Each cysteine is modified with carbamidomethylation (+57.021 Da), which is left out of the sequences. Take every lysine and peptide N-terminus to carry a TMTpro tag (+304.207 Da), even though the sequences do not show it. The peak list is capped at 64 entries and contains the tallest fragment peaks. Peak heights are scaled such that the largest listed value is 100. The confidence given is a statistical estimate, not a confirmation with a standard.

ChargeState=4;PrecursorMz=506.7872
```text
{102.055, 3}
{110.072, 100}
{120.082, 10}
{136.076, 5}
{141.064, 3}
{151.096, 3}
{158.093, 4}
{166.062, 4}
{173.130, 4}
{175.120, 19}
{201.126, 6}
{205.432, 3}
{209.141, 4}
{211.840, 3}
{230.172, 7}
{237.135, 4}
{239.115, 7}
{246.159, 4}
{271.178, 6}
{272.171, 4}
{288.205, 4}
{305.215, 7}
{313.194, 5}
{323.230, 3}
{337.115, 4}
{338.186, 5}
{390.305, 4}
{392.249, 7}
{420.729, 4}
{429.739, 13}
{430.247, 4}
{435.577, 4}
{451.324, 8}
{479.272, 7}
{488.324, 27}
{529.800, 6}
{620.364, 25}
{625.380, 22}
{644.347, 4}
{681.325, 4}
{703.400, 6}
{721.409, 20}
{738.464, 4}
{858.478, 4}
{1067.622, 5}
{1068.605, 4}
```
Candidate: SLDTHVTNNLHSIIR
How sure: secure, 99%
Formula: C81[13C]7H147N25[15N]2O27 | Intensity explained: 78% | From protein: Tubulin--tyrosine ligase-like protein 12 (Ttll12, Q3UDE2) | Residues: 421-435 | Protein's organism: Mus musculus | Neutral mass: 2023.120 Da | Residues the ladder does not order: L2-D3, S12-I13
Fragment matches: 110.072 (immonium H); 488.324 (y4); 620.364 (b3); 625.380 (y5); 721.409 (b4); 175.120 (y1); 429.739 (b5++); 305.215 (cleaved tag); 479.272 (b6++); 392.249 (b1); 239.115 (internal-TH); 201.126 (internal-VT); 703.400 (b4-H2O); 529.800 (b7++); 271.178 (y2-NH3); 338.186 (internal-THV); 313.194 (y5++); 738.464 (y6); 209.141 (internal-HV-CO); 858.478 (b5); 158.093 (y1-NH3); 237.135 (internal-HV); 173.130 (internal-VT-CO); 420.729 (b5-H2O++); 288.205 (y2)

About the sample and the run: Organism(s): Mus musculus. Recorded for this sample: material: medial prefrontal cortex. Protease: trypsin. What were the spectra measured on? Orbitrap Fusion Lumos.